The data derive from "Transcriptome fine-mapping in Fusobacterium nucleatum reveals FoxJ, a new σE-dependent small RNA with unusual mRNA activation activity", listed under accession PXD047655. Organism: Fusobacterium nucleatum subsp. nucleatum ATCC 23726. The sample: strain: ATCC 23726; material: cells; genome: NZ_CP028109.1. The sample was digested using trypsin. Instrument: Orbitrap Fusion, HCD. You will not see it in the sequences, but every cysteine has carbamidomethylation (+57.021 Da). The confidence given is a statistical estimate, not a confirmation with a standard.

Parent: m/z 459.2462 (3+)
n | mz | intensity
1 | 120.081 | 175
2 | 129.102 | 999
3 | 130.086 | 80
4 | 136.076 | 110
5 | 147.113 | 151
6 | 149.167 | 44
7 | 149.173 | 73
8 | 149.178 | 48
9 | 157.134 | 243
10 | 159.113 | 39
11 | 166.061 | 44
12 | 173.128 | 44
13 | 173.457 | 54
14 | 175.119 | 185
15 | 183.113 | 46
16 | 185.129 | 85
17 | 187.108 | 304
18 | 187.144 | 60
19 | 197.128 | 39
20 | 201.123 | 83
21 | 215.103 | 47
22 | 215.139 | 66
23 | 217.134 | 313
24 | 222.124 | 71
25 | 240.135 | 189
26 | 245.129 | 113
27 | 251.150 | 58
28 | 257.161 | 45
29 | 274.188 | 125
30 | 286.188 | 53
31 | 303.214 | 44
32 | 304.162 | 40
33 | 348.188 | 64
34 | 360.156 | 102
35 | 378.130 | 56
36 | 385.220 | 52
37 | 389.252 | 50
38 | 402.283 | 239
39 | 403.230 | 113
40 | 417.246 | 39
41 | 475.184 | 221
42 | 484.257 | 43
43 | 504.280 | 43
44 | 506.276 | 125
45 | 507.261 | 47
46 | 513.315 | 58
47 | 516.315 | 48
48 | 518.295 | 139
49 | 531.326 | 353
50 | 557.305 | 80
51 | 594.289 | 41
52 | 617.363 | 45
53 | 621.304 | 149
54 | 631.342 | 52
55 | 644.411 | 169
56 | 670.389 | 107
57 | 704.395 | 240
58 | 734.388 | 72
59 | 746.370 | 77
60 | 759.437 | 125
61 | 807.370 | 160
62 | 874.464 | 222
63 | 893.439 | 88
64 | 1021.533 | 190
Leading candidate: EKPFDDIEVRK (99%)
Molecular formula: C61H98N16O20 | Calculated monoisotopic mass: 1374.7143 Da | Backbone bonds with an ion: 8 of 10 | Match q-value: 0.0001 | From protein: ABC transporter, substrate-binding protein, family 5 (dppA, D5RB36) | Location: 269-279 | Neutral mass: 1374.717 Da | Residues the ladder does not order: E1-P3
Marked peaks:
* 120.081 = F immonium
* 129.102 = y1-H2O
* 130.086 = y1-NH3
* 147.113 = y1
* 240.135 = b2-H2O
* 257.161 = y4-H2O^2
* 286.188 = y2-NH3
* 303.214 = y2
* 360.156 = internal-PFD
* 378.130 = internal-FDD
* 385.220 = internal-EVR
* 402.283 = y3
* 475.184 = internal-PFDD
* 484.257 = b4-H2O
* 513.315 = y4-H2O
* 531.326 = y4
* 644.411 = y5
* 759.437 = y6
* 874.464 = y7
* 1021.533 = y8